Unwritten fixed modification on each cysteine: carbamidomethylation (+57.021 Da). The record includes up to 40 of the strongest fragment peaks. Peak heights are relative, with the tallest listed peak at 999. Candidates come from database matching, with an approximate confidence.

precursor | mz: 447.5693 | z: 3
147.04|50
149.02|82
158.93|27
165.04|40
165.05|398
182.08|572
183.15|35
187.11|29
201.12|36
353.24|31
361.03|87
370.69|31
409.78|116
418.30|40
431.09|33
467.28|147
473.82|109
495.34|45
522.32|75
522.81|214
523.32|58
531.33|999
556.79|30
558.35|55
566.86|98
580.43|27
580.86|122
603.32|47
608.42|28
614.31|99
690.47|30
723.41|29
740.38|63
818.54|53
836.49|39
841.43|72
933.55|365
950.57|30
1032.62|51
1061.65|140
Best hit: IDGTITHLWER
Match confidence: very likely, 90%
Formula: C60H93N17O18
Calculated monoisotopic mass: 1339.6884 Da
Mass error: -1.8 ppm
Intensity explained: 8%
Backbone bonds with an ion: 5 of 10
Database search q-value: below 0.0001
From protein: DNA excision repair protein ERCC-6-like (Ercc6l, G3I0H1)
Position in protein: 512-522
Species: Cricetulus griseus
Neutral mass: 1339.686 Da
Residues whose order the peaks leave open: G3-I5, L8-R11
Explained peaks: {"603.32": "y4", "740.38": "y5", "370.69": "y5²⁺", "841.43": "y6", "556.79": "y9²⁺", "614.31": "y10²⁺", "201.12": "a2"}

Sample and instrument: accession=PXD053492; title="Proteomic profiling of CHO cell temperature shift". The sample originates from Cricetulus griseus. Recorded for this sample: strain: CHO-K1 (monoclonal antibody producing); material: cells; medium: SFM-II; treatment: 37 °C (no shift). Protease: trypsin. Spectra from Orbitrap Eclipse, fragmentation method HCD.